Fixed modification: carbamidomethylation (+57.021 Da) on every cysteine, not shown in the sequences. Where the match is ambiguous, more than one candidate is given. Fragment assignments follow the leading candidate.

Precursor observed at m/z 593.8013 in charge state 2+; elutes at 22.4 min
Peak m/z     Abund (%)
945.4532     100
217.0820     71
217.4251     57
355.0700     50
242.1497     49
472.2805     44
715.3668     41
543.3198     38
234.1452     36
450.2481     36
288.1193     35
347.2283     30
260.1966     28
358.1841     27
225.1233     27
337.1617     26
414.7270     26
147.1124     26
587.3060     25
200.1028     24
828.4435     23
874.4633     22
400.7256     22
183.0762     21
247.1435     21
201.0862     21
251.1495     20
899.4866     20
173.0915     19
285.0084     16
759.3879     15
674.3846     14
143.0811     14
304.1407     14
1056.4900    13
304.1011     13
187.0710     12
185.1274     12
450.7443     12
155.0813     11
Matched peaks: 945.4532 is y9 | 242.1497 is b2 | 472.2805 is y4 | 288.1193 is int. GET | 260.1966 is y2 | 225.1233 is b2-NH3 | 147.1124 is y1 | 759.3879 is y7 | 1056.4900 is y10-NH3
Shortlist: {"LQGETDAPDLK": 0.99}
Modified residues: none
Elemental formula: C50H83N13O20
Calculated mass: 1185.5877 Da
Precursor error: +0.3 ppm
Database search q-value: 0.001
Species: Bos taurus
Measured neutral mass: 1185.588 Da

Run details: The origin of the sample is Bos taurus. The sample: material: anterior pituitary; treatment: high plane of nutrition; time: 21 weeks of age. The peptides come from proteins digested with trypsin. Precursors were fragmented using HCD; instrument: Q Exactive HF.